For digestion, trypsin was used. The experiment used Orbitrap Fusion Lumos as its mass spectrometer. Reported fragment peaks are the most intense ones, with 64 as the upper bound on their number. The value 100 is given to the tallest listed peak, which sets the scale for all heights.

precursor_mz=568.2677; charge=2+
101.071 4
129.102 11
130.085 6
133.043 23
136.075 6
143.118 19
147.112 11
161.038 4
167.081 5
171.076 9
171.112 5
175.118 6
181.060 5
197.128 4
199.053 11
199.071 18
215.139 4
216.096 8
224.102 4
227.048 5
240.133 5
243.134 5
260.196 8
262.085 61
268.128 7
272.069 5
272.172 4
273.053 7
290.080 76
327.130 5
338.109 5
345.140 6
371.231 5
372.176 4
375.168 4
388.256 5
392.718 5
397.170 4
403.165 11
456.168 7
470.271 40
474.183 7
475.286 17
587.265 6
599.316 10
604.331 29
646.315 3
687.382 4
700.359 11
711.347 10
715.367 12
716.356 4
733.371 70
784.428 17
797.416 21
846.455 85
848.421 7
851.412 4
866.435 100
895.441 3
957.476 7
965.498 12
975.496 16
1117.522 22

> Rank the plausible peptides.
- C(cam)EIEESQLK - firm

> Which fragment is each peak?
846.455 y7; 290.080 b2; 733.371 y6; 262.085 a2; 604.331 y5; 133.043 a1; 475.286 y4; 975.496 y8; 715.367 y6-H2O; 403.165 b3; 129.102 y1-H2O; 147.112 y1; 216.096 internal-SQ; 260.196 y2; 474.183 internal-EESQ; 130.085 y1-NH3; 345.140 internal-ESQ; 243.134 internal-EI; 327.130 internal-ESQ-H2O; 388.256 y3; 272.069 b2-H2O; 371.231 y3-NH3; 372.176 internal-EIE; 375.168 a3; 101.071 imm(Q); 215.139 internal-EI-CO

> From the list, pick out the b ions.
b2 and b3.

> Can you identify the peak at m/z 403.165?
m/z 403.165: b3, the first 3 residues (CEI), charge 1+.